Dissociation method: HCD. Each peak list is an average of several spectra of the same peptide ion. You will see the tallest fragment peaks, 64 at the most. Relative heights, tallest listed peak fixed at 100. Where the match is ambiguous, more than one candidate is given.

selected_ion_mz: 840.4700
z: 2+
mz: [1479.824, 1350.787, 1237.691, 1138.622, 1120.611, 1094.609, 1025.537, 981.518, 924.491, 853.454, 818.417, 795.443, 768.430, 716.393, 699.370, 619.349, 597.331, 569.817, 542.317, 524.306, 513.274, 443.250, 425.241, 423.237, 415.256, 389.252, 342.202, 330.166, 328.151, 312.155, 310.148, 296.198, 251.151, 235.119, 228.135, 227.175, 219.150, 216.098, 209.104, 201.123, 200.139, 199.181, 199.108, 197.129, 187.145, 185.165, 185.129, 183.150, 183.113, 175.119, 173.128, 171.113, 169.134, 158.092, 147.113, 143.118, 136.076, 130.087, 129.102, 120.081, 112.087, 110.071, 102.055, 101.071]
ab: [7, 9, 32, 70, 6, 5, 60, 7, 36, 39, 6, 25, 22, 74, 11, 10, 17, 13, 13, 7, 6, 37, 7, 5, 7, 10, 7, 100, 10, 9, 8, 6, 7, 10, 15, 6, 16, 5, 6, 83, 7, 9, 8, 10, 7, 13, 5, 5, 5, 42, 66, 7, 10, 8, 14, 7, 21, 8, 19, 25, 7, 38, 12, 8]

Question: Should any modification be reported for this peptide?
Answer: No.

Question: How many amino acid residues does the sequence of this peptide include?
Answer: Peptide length = 15 residues.

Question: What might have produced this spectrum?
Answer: SLELVLTAHPTEITR [99%]

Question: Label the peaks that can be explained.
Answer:
imm E: 102.06
imm H: 110.07
imm R-NH3: 112.09
y1-NH3+: 158.09
int. PT-CO: 171.11
a2+: 173.13
y1+: 175.12
b2-H2O+: 183.11
int. PT: 199.11
b2+: 201.12
int. AH: 209.10
int. HP: 235.12
int. TAH: 310.15
b3-H2O+: 312.16
int. PTE: 328.15
b3+: 330.17
int. ELV: 342.20
y3+: 389.25
a4+: 415.26
int. LTAH: 423.24
b4-H2O+: 425.24
b4+: 443.25
y9++: 513.27
b5-H2O+: 524.31
b5+: 542.32
y10++: 569.82
y5+: 619.35
y6-NH3+: 699.37
y6+: 716.39
y7+: 853.45
y8+: 924.49
y9+: 1025.54
y10-H2O+: 1120.61
y10+: 1138.62
y11+: 1237.69
y12+: 1350.79
y13+: 1479.82